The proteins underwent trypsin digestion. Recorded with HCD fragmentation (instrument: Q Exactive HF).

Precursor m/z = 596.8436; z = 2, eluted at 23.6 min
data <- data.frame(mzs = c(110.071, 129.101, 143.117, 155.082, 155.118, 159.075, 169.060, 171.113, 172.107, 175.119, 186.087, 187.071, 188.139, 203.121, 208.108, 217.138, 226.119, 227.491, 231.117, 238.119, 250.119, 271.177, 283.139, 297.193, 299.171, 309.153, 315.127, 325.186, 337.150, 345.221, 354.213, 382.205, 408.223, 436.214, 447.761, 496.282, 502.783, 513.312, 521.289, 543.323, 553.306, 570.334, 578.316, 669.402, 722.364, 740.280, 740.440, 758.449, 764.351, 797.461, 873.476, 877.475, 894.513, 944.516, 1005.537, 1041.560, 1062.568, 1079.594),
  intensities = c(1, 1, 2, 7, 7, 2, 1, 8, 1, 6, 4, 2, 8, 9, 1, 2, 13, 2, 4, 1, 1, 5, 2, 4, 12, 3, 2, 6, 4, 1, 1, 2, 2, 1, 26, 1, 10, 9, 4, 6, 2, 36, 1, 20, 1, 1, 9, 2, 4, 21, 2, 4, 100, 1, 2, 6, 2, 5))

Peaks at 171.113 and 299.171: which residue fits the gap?
Observed 128.058, residue mass 128.059, matched to glutamine (Q).

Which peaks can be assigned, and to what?
175.119 y1 +R | 345.221 y3 +GI | 513.312 y5 +PA | 570.334 y6 +G | 669.402 y7 +V | 740.440 y8 +A | 797.461 y9 +G | 894.513 y10 +P | 447.761 y10^2+ | 1079.594 y12 +GQ | 171.113 b2 +IG | 299.171 b3 +Q | 496.282 y5-NH3 | 553.306 y6-NH3 | 1005.537 y11-NH3 | 1062.568 y12-NH3 | 436.214 b5-NH3 | 143.117 a2 | 271.177 a3 | 155.082 int PG | 186.087 int GQ | 226.119 int QP | 283.139 int GQP | 325.186 int PGAV | 382.205 int PGAVG

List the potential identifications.
IGQPGAVGPAGIR
How sure: 99%
Other candidates: n/a

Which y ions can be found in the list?
y1, y3, y5, y6, y7, y8, y9, y10 and y12.

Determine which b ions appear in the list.
b2 and b3.